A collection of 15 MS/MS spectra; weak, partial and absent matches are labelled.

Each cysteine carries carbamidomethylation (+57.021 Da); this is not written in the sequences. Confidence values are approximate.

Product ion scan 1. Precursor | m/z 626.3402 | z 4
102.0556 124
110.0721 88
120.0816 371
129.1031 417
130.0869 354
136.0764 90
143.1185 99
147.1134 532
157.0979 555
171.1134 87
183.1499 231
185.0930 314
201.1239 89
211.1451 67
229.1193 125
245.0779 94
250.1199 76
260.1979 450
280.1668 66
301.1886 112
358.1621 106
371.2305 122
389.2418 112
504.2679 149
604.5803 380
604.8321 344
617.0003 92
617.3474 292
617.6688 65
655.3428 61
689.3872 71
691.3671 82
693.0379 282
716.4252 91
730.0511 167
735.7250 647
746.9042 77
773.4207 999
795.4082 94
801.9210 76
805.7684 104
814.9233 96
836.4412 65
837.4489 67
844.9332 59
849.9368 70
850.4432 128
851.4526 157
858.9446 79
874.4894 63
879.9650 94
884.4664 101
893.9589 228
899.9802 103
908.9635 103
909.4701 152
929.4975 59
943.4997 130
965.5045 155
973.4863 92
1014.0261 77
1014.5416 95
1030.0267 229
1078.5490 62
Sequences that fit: {"SPLQIDRAEDRSIFSAVLDELK": "99%"}
Mass error: +7.6 ppm
Matched intensity: 77%
Protein's organism: Homo sapiens
Precursor neutral mass: 2501.332 Da
Residues the ladder does not order: R7-E9, R11-F14, S15-A16
Peaks accounted for: immonium E (102.0556), immonium F (120.0816), y1-H2O (129.1031), y1-NH3 (130.0869), AV-CO internal (143.1185), y1 (147.1134), a2 (157.0979), AV internal (171.1134), PL-CO internal (183.1499), b2 (185.0930), SI internal (201.1239), PL internal (211.1451), ID internal (229.1193), ED internal (245.0779), y2 (260.1979), b3-H2O (280.1668), LDE internal (358.1621), y3-H2O (371.2305), y3 (389.2418), y4 (504.2679), y21(4+) (604.5803), y21(4+) iso1 (604.8321), y16(3+) (617.0003), y5 (617.3474), y17(3+) (655.3428), y12(2+) (689.3872), y18(3+) (693.0379), y6 (716.4252), y19(3+) (735.7250), y13(2+) (746.9042), y20(3+) (773.4207), y21(3+) (805.7684), b14(2+) (814.9233), b15-NH3(2+) (849.9368), b15-NH3(2+) iso1 (850.4432), y8 (874.4894), b16(2+) (893.9589), b17(2+) (943.4997)

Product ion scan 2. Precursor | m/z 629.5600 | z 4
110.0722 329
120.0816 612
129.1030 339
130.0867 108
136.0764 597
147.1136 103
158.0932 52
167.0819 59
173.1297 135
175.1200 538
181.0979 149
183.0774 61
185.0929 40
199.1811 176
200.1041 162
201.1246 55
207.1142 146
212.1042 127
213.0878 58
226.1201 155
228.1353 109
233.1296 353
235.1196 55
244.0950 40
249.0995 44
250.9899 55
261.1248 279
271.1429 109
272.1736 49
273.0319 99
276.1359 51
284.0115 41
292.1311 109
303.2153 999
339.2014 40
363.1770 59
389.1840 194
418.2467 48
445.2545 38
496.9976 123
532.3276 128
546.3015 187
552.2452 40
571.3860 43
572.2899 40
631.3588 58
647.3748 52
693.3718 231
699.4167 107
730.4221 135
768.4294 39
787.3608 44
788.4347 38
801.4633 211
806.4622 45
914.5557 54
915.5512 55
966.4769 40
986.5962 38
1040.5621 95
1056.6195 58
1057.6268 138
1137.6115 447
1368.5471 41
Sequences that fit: {"YPYQSFQ(+0.98)TPQHPSFLFQDKR": "45%", "YPYQSFQTPQ(+0.98)HPSFLFQDKR": "25%", "YPYQSFQTPQHPSFLFQDKR with an M+1 precursor": "20%", "YPYQ(+0.98)SFQTPQHPSFLFQDKR": "5%"}
Protein's organism: Homo sapiens
Precursor neutral mass: 2514.211 Da
Peaks accounted for (top candidate): immonium H (110.0722), immonium F (120.0816), immonium Y (136.0764), y1-NH3 (158.0932), PS-H2O internal (167.0819), y1 (175.1200), PS internal (185.0929), PQ internal (226.1201), a2 (233.1296), HP internal (235.1196), QD internal (244.0950), b2 (261.1248), FQ internal (276.1359), YQ internal (292.1311), y2 (303.2153), PQH internal (363.1770), PYQ internal (389.1840), y3 (418.2467), y4 (546.3015), b4 (552.2452), y5 (693.3718), y6 (806.4622), y8 (1040.5621), y9 (1137.6115)

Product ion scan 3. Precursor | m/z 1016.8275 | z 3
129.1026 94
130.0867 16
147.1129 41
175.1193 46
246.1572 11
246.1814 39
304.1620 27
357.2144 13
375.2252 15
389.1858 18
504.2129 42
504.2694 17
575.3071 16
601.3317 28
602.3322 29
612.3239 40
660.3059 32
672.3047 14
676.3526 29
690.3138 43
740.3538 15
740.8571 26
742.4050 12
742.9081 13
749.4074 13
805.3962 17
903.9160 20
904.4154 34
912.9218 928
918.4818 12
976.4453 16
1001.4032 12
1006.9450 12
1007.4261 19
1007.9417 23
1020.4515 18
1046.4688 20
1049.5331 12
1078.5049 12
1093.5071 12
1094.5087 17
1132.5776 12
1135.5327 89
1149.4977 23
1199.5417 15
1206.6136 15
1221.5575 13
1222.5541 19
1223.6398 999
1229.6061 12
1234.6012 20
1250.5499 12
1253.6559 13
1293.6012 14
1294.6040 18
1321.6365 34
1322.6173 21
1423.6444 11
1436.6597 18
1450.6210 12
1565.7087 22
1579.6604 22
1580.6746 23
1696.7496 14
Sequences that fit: {"TLHAQ(+0.98)VADMKKKMEDSVGCLETAEEVK": "95%"}
Mass error: -0.2 ppm
Matched intensity: 47%
Protein's organism: Homo sapiens
Precursor neutral mass: 3047.461 Da
Residues the ladder does not order: T1-K11
Peaks accounted for: y1-H2O (129.1026), y1-NH3 (130.0867), y1 (147.1129), y2 (246.1814), y3-H2O (357.2144), y3 (375.2252), KME internal (389.1858), KMED internal (504.2129), y4 (504.2694), y5 (575.3071), y6 (676.3526), y7 (805.3962), y16-H2O(2+) (903.9160), y16-NH3(2+) (904.4154), y16(2+) (912.9218), y8 (918.4818), y9 (1078.5049), y10 (1135.5327), y11 (1234.6012), y12 (1321.6365), y13 (1436.6597), y14 (1565.7087), y15 (1696.7496)

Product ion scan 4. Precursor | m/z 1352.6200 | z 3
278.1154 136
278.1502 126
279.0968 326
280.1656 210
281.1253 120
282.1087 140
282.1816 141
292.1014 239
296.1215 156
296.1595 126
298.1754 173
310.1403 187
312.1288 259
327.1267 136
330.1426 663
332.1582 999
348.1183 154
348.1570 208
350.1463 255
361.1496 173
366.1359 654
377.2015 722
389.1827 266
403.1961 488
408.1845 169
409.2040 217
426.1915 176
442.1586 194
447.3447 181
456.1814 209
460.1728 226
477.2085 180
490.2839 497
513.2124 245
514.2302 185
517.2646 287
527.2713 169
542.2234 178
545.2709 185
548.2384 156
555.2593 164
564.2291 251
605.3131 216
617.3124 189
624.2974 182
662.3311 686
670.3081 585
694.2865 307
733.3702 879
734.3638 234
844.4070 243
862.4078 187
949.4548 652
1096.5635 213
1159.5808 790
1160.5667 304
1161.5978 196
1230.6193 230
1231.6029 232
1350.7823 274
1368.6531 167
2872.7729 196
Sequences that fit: {"IGGTNFAYWNGANSPYAAQPTSYDYDAPLSEAGDLTEK with an M+1 precursor": "35%", "IGGTNFAYWN(+0.98)GANSPYAAQPTSYDYDAPLSEAGDLTEK": "15%", "IGGTN(+0.98)FAYWNGANSPYAAQPTSYDYDAPLSEAGDLTEK": "5%", "something unlisted": "45%"}
Precursor neutral mass: 4054.838 Da (M+1 peak)
Peaks accounted for (top candidate): PLS-H2O internal (280.1656), APL internal (282.1816), PLS internal (298.1754), GGTN internal (330.1426), PYA internal (332.1582), SPY internal (348.1570), y3 (377.2015), PYAA internal (403.1961), b5-NH3 (426.1915), YDY internal (442.1586), y4 (490.2839), PTSYD internal (564.2291), y5 (605.3131), y6 (662.3311), y7 (733.3702), y8-H2O (844.4070), y8 (862.4078), y9 (949.4548), y11 (1159.5808), y12 (1230.6193)

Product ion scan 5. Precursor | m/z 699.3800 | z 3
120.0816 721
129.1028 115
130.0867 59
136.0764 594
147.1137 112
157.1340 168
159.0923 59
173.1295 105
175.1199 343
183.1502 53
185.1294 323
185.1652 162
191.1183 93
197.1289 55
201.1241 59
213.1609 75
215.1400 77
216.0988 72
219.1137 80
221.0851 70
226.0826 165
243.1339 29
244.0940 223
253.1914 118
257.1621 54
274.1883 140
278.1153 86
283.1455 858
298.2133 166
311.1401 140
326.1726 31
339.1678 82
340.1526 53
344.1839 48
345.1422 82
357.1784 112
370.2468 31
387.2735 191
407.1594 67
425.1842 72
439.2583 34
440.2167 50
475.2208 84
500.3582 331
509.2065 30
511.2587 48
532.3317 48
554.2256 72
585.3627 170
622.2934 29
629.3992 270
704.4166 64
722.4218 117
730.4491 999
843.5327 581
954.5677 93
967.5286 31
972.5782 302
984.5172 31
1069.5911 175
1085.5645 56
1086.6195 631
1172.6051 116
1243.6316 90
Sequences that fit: {"(+43.01)-LKEGTKFYNELTEILVR": "90%"}
Mass error: -6.3 ppm
Matched intensity: 75%
Protein's organism: Homo sapiens
Precursor neutral mass: 2095.118 Da
Residues the ladder does not order: L1-Y8
Peaks accounted for: immonium F (120.0816), a1 (129.1028), immonium Y (136.0764), y1 (175.1199), LV-CO internal (185.1652), LT-H2O internal (197.1289), LV internal (213.1609), LT internal (215.1400), NE-CO internal (216.0988), NE-H2O internal (226.0826), EL internal (243.1339), NE internal (244.0940), y2-NH3 (257.1621), y2 (274.1883), YN internal (278.1153), FY-CO internal (283.1455), FY internal (311.1401), ELT-H2O internal (326.1726), NEL-H2O internal (339.1678), ELT internal (344.1839), NEL internal (357.1784), y3-NH3 (370.2468), y3 (387.2735), YNE internal (407.1594), FYN internal (425.1842), y4 (500.3582), FYNE internal (554.2256), y5 (629.3992), y6 (730.4491), y7 (843.5327), y8-H2O (954.5677), y8 (972.5782), y9-NH3 (1069.5911), y9 (1086.6195)

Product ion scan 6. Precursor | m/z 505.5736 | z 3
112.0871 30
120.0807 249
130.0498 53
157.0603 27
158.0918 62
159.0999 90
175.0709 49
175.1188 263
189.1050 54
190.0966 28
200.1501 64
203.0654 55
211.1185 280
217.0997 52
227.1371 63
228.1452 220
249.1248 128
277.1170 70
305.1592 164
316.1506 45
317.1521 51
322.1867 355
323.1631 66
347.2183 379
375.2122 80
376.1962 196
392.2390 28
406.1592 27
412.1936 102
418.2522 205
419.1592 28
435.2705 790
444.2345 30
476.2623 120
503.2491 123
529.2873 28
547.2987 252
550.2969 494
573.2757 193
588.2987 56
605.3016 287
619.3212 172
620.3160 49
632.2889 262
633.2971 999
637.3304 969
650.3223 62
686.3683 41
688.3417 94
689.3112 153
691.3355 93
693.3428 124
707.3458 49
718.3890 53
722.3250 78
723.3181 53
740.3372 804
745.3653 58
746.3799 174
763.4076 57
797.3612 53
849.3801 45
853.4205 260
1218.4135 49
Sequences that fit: {"(+43.01)-RFEELCSDLFR": "99%"}
Mass error: +0.4 ppm
Matched intensity: 34%
Precursor neutral mass: 1513.699 Da
Residues the ladder does not order: R1-L5
Peaks accounted for: immonium R-NH3 (112.0871), immonium F (120.0807), y1-NH3 (158.0918), y1 (175.1188), y2-NH3 (305.1592), SDL internal (316.1506), y2 (322.1867), FEE internal (406.1592), y3 (435.2705), y4 (550.2969), y5-H2O (619.3212), y5 (637.3304), y6 (797.3612)

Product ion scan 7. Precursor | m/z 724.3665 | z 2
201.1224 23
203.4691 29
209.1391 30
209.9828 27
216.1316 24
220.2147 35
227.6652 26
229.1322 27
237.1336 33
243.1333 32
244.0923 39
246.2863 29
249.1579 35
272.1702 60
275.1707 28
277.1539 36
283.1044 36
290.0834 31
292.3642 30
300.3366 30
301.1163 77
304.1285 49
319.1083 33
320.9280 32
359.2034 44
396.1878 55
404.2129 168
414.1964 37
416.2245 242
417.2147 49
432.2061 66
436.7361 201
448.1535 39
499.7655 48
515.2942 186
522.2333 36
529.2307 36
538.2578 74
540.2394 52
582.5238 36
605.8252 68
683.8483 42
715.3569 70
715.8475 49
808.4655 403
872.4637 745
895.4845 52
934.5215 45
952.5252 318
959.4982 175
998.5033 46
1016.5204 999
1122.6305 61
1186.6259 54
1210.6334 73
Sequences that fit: {"SSSGLGSPM(+15.99)IVGSPR": "99%"}
Mass error: +3.3 ppm
Matched intensity: 76%
Protein's organism: Homo sapiens
Precursor neutral mass: 1446.718 Da
Residues the ladder does not order: G4-L5, P8-I10, P14-R15
Peaks accounted for: b3-H2O (244.0923), y2 (272.1702), b4-H2O (301.1163), y3 (359.2034), a5 (404.2129), b5-H2O (414.1964), y4 (416.2245), M(+15.99)IVG internal (417.2147), b5 (432.2061), y8(2+) (436.7361), y5 (515.2942), p-H2O(2+) (715.3569), p-NH3(2+) (715.8475), y8-CH4SO (808.4655), y8 (872.4637), y10-CH4SO (952.5252), y9 (959.4982), y10-H2O (998.5033), y10 (1016.5204), y12-CH4SO (1122.6305), y12 (1186.6259)

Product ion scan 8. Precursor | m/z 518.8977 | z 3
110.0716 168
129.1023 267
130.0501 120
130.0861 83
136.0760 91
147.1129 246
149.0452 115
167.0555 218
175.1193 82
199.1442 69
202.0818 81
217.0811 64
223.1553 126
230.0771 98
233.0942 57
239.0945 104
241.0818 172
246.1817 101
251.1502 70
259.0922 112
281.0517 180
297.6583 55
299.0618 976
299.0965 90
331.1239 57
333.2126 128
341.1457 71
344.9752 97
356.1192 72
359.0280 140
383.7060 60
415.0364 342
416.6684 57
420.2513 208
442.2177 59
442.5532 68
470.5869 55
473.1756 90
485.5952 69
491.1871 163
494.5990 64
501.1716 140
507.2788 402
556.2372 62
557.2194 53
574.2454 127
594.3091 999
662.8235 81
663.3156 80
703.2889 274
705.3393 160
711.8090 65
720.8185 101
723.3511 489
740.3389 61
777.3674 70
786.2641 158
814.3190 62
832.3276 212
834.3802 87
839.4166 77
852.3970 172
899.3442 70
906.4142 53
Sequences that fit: {"NDKSEEEQ(+0.98)SSSSVK": "99%"}
Mass error: +1.3 ppm
Matched intensity: 53%
Protein's organism: Homo sapiens
Precursor neutral mass: 1553.671 Da
Residues the ladder does not order: K3-E5
Peaks accounted for: y1-H2O (129.1023), y1-NH3 (130.0861), y1 (147.1129), a2 (202.0818), SE internal (217.0811), b2 (230.0771), EE-H2O internal (241.0818), y2 (246.1817), EE internal (259.0922), y6(2+) (297.6583), y3 (333.2126), b3-NH3 (341.1457), b7(2+) (416.6684), y4 (420.2513), y5 (507.2788), b5-H2O (556.2372), b5-NH3 (557.2194), b5 (574.2454), y6 (594.3091), y12(2+) (663.3156), b6 (703.2889), y7-H2O (705.3393), y13-H2O(2+) (711.8090), y13(2+) (720.8185), y7 (723.3511), b7-H2O (814.3190), b7 (832.3276), y8-H2O (834.3802), y8 (852.3970)

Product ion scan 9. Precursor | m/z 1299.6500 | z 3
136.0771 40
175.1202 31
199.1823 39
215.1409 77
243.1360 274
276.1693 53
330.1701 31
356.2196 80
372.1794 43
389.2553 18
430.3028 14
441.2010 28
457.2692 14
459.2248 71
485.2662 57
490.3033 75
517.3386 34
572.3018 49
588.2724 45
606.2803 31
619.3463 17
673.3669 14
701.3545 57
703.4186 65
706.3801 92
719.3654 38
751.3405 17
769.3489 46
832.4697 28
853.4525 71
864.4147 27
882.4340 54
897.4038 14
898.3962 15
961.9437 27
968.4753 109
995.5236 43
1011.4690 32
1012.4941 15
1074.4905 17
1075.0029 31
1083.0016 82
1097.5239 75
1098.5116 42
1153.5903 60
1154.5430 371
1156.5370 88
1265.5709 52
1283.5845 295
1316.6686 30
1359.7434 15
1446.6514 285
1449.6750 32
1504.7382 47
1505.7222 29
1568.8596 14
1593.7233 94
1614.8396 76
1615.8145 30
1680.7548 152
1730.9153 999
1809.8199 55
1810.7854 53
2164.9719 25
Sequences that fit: {"(+42.01)-VEKAKRALSSQHQARIEIESFYEGEDFSETLTR": "90%"}
Mass error: -1.5 ppm
Matched intensity: 51%
Protein's organism: Homo sapiens
Precursor neutral mass: 3895.928 Da
Residues the ladder does not order: V1-R15, I16-E17, I18-E19
Peaks accounted for: immonium Y (136.0771), y1 (175.1202), TL internal (215.1409), a2 (243.1360), y2 (276.1693), IES internal (330.1701), IEI internal (356.2196), EIE internal (372.1794), y3 (389.2553), IEIE internal (485.2662), y4 (490.3033), y5 (619.3463), y6 (706.3801), y7 (853.4525), y16(2+) (961.9437), y8 (968.4753), y18-NH3(2+) (1074.4905), y18(2+) (1083.0016), y9 (1097.5239), y10 (1154.5430), y11-H2O (1265.5709), y11 (1283.5845), y12 (1446.6514), y13 (1593.7233), y14 (1680.7548)

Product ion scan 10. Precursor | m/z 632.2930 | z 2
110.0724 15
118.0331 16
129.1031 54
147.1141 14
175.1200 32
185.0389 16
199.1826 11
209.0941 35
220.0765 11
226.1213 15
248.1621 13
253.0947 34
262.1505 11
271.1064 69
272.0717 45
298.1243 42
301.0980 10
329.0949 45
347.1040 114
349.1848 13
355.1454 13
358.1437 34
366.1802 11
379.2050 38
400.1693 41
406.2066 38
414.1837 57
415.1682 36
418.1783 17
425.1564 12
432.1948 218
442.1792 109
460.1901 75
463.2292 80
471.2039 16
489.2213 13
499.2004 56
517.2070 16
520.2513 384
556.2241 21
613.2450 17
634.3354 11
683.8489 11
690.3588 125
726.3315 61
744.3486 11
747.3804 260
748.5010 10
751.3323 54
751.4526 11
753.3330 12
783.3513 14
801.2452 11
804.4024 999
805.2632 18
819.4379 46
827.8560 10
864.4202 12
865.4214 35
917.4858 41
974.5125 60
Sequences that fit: {"(+42.01)-SCGIGGGIGGGSSR": "90%"}
Mass error: +3.2 ppm
Matched intensity: 76%
Precursor neutral mass: 1262.571 Da
Residues the ladder does not order: S1-C2, G7-I8
Peaks accounted for: y1 (175.1200), y2 (262.1505), b2-H2O (272.0717), b3-H2O (329.0949), b3 (347.1040), y3 (349.1848), y4 (406.2066), a4 (432.1948), b4-H2O (442.1792), b4 (460.1901), y5 (463.2292), b5-H2O (499.2004), b5 (517.2070), y6 (520.2513), b6-H2O (556.2241), b7-H2O (613.2450), y8 (690.3588), b8-H2O (726.3315), y9 (747.3804), b9-H2O (783.3513), y10 (804.4024), y11 (917.4858), y12 (974.5125)

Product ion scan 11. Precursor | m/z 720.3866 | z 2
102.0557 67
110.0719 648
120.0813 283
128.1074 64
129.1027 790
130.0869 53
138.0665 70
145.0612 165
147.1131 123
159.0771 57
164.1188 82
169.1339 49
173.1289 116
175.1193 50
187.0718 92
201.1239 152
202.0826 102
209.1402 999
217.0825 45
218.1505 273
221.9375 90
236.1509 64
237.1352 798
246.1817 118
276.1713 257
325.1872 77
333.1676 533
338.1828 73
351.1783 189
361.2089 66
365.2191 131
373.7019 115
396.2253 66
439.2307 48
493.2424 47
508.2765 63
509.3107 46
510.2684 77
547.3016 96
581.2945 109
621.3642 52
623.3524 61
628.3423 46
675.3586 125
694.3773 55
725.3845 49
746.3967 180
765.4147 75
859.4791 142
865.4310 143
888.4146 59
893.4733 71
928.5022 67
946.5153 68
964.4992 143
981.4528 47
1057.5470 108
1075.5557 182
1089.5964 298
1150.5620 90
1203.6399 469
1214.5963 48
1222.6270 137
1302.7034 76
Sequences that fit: {"HVNPVQALSEFKA": "99%"}
Mass error: +1.2 ppm
Matched intensity: 70%
Protein's organism: Homo sapiens
Precursor neutral mass: 1438.759 Da
Residues the ladder does not order: P4-V5, K12-A13
Peaks accounted for: immonium E (102.0557), immonium H (110.0719), immonium F (120.0813), y2-NH3 (201.1239), a2 (209.1402), SE internal (217.0825), y2 (218.1505), b2 (237.1352), FK internal (276.1713), PVQ internal (325.1872), b3-H2O (333.1676), b6(2+) (338.1828), b3 (351.1783), y3 (365.2191), b7(2+) (373.7019), PVQA internal (396.2253), NPVQ internal (439.2307), PVQAL internal (509.3107), b5 (547.3016), y5 (581.2945), b6 (675.3586), y6 (694.3773), b7 (746.3967), y7 (765.4147), b8 (859.4791), y8 (893.4733), b9-H2O (928.5022), b9 (946.5153), b10-H2O (1057.5470), b10 (1075.5557), y10 (1089.5964), y11 (1203.6399), b11 (1222.6270), y12 (1302.7034)

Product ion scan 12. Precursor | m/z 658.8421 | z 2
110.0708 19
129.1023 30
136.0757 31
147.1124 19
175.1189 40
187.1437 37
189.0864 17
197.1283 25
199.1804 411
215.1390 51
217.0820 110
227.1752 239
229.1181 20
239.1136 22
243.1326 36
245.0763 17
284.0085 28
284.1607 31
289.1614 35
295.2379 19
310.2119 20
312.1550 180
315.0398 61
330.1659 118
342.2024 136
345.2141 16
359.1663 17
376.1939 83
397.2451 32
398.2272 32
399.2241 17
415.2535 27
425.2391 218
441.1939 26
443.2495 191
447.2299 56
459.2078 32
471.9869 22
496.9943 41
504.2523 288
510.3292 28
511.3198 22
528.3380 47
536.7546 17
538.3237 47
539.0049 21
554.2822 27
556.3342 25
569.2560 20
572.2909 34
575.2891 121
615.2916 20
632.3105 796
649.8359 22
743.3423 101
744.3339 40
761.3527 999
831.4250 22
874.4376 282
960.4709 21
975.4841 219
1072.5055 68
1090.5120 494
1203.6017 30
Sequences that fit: {"LLDTIEGAGASGGR": "99%"}
Mass error: -2.7 ppm
Matched intensity: 89%
Protein's organism: Homo sapiens
Precursor neutral mass: 1315.670 Da
Residues the ladder does not order: none
Peaks accounted for: y1 (175.1189), TI-CO internal (187.1437), DT-CO internal (189.0864), TI-H2O internal (197.1283), a2 (199.1804), TI internal (215.1390), DT internal (217.0820), b2 (227.1752), LD internal (229.1181), IE internal (243.1326), y3 (289.1614), LDT-H2O internal (312.1550), LDT internal (330.1659), b3 (342.2024), y4-NH3 (359.1663), y4 (376.1939), a4 (415.2535), b4-H2O (425.2391), b4 (443.2495), y5 (447.2299), DTIE internal (459.2078), y6 (504.2523), a5 (528.3380), y12-H2O(2+) (536.7546), b5-H2O (538.3237), b5 (556.3342), y7 (575.2891), y8 (632.3105), p-H2O(2+) (649.8359), y9-H2O (743.3423), y9-NH3 (744.3339), y9 (761.3527), y10 (874.4376), y11 (975.4841), y12-H2O (1072.5055), y12 (1090.5120), y13 (1203.6017)

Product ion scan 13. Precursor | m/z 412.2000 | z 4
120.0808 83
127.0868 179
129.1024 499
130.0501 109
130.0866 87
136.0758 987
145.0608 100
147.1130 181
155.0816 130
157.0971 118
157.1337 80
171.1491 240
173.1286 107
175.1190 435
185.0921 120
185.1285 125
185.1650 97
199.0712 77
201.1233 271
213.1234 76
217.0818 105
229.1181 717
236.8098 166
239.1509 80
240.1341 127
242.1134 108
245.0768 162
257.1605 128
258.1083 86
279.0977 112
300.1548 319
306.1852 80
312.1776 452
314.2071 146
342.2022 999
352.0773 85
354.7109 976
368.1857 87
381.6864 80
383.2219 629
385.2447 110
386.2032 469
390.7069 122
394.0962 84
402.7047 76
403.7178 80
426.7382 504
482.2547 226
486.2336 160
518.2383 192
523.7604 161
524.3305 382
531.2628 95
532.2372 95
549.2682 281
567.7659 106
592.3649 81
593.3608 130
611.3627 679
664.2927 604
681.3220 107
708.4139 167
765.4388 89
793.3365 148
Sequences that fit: {"KQEYDESGPSIVHR with an M+1 precursor": "90%"}
Matched intensity: 63%
Precursor neutral mass: 1644.771 Da (M+1 peak)
Residues the ladder does not order: K1-Q2, I11-V12
Peaks accounted for: b2-H2O(2+) (120.0808), GP-CO internal (127.0868), immonium Y (136.0758), SG internal (145.0608), GP internal (155.0816), SI-CO internal (173.1286), y1 (175.1190), b3-NH3(2+) (185.0921), ES-H2O internal (199.0712), SI internal (201.1233), ES internal (217.0818), y6(3+) (236.8098), b2-H2O (239.1509), b2-NH3 (240.1341), SGP internal (242.1134), DE internal (245.0768), b2 (257.1605), QE internal (258.1083), YD internal (279.0977), y5(2+) (306.1852), y2 (312.1776), y6(2+) (354.7109), y7(2+) (383.2219), b3 (386.2032), y8(2+) (426.7382), y9-H2O(2+) (482.2547), y4 (524.3305), b4-NH3 (532.2372), b4 (549.2682), y5 (611.3627), b5 (664.2927), y6 (708.4139), y7 (765.4388), b6 (793.3365)

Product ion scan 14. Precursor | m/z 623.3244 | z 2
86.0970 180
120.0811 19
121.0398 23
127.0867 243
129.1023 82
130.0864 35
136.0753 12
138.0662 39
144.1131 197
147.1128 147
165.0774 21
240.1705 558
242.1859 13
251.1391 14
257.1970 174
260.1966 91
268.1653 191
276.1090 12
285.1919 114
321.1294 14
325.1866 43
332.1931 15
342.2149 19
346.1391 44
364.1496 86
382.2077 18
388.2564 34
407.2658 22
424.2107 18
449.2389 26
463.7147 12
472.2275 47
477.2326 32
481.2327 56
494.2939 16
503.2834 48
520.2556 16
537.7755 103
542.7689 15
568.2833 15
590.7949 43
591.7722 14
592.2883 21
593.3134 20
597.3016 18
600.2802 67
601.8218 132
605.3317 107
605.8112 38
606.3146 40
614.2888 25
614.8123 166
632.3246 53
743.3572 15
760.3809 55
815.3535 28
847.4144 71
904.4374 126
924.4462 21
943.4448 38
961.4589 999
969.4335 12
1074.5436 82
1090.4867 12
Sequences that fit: {"(+43.01)-KLGGSQEDQIK": "98%"}
Mass error: -1.5 ppm
Matched intensity: 64%
Protein's organism: Homo sapiens
Precursor neutral mass: 1244.634 Da
Residues the ladder does not order: none
Peaks accounted for: immonium L/I (86.0970), y1-H2O (129.1023), y1-NH3 (130.0864), a1 (144.1131), y1 (147.1128), y2-H2O (242.1859), a2 (257.1970), y2 (260.1966), b2-NH3 (268.1653), b2 (285.1919), b3-NH3 (325.1866), b3 (342.2149), b4-NH3 (382.2077), y3 (388.2564), y7(2+) (424.2107), y9-H2O(2+) (472.2275), y9(2+) (481.2327), y4 (503.2834), y10(2+) (537.7755), b6-NH3 (597.3016), p-NH3(2+) (614.8123), y5 (632.3246), y6 (760.3809), y7 (847.4144), y8 (904.4374), y9-H2O (943.4448), y9 (961.4589), b9-NH3 (969.4335), y10 (1074.5436)

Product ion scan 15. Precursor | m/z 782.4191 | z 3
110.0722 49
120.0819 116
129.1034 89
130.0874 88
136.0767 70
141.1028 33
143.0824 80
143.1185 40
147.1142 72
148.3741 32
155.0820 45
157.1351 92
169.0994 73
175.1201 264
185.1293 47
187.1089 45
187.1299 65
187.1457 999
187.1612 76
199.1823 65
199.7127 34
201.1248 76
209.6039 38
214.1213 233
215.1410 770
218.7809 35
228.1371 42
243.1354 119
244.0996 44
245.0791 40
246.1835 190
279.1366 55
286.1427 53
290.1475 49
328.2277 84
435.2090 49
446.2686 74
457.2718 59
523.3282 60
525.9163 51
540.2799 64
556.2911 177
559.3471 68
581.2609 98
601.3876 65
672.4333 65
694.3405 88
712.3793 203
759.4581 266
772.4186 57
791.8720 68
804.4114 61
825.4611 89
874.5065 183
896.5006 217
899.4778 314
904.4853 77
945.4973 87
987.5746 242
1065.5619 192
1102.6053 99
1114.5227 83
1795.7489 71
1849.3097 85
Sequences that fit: {"VILSMDNNRSLDLDSIIAEVK": "90%"}
Mass error: +2.0 ppm
Matched intensity: 19%
Protein's organism: Homo sapiens
Precursor neutral mass: 2344.235 Da
Residues the ladder does not order: V1-L11, A18-E19
Peaks accounted for: y1-H2O (129.1034), y1-NH3 (130.0874), y1 (147.1142), y2 (246.1835), y4 (446.2686), y5 (559.3471), y6 (672.4333), y7 (759.4581), y8 (874.5065), y9 (987.5746), y10 (1102.6053)

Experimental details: Derived from Homo sapiens. The data were collected using HCD fragmentation.